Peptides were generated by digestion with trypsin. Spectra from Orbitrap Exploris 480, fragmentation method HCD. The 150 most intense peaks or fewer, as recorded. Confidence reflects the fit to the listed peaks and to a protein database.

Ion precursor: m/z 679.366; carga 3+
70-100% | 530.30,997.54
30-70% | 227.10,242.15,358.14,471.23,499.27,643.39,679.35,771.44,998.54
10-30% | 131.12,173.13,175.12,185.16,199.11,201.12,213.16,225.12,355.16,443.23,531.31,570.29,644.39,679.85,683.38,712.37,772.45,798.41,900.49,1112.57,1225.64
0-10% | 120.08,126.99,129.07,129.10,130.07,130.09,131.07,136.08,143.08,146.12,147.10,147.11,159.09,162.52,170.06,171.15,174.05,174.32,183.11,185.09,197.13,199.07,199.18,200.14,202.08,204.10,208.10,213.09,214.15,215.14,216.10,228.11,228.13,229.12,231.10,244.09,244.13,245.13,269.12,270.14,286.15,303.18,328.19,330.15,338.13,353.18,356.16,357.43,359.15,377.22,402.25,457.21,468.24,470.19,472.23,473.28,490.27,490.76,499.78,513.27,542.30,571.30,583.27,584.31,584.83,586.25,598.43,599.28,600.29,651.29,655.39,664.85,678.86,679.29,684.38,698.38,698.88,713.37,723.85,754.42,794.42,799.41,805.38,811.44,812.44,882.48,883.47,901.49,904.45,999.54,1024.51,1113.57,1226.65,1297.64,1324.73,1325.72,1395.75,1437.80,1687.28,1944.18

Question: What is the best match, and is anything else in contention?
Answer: LQPEMIVLDPEQIGAVQR (near certain, 99%)

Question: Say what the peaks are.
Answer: y5 530.30 | y9 997.54 | internal-PE 227.10 | internal-PEM 358.14 | y7 771.44 | y6 643.39 | y9 isotope 998.54 | b2 242.15 | internal-PEMI 471.23 | y9++ 499.27 | internal-PEMIV 570.29 | internal-QPE 355.16 | y10 1112.57 | b6 712.37 | internal-PE-CO 199.11 | y8 900.49 | y5 isotope 531.31 | y7 isotope 772.45 | b2-NH3 225.12 | internal-IV 213.16 | internal-IV-CO 185.16 | y6 isotope 644.39 | y1 175.12 | internal-PEMIVL 683.38 | y11 1225.64 | internal-LD-CO 201.12 | internal-LD 229.12 | y7-NH3 754.42 | y4 473.28 | y3 402.25 | b7 811.44 | b5 599.28 | y9-NH3++ 490.76 | internal-PEMI isotope 472.23 | internal-VQ 228.13 | internal-PEMIV isotope 571.30 | y2 303.18 | y10 isotope 1113.57 | y12 1324.73 | y9++ isotope 499.78 | internal-DP-CO 185.09 | b4 468.24 | internal-DP 213.09 | internal-VLD 328.19 | internal-PEMIVL isotope 684.38 | y8-H2O 882.48 | y8 isotope 901.49 | b6 isotope 713.37 | a2 214.15 | internal-DPEQ 470.19 | y2-NH3 286.15 | y11 isotope 1226.65 | internal-VQ-CO 200.14 | y9 2nd isotope 999.54 | y13 1437.80 | internal-MI 245.13 | b7 isotope 812.44 | internal-QPE isotope 356.16 | internal-GA 129.07 | y9-H2O++ 490.27 | y5-NH3 513.27 | b5 isotope 600.29 | internal-PE isotope 228.11